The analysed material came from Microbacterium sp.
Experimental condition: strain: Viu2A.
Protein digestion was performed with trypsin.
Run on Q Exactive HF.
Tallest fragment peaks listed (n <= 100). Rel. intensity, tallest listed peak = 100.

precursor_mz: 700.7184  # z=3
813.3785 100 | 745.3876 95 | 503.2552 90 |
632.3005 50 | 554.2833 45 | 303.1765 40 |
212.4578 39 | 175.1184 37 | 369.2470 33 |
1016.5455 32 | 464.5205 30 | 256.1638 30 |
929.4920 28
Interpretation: AAILTAEGTKQSAILEAEGAR
Reliability: 90%
Close rivals: -
Monoisotopic mass: 2099.1222 Da | Precursor mass error: +5.3 ppm | Intensity explained: 67% | Cleavages seen: 9 of 20 | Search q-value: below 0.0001 | Observed mass: 2099.133 Da | Stretches of unproven order: A1-I3, T5-Q11, A13-I14, A17-E18, G19-A20
Matched peaks: y(7) (745.3876), y(5) (503.2552), y(6) (632.3005), y(3) (303.1765), y(1) (175.1184), b(4) (369.2470), y(10) (1016.5455), b(3) (256.1638), y(9) (929.4920)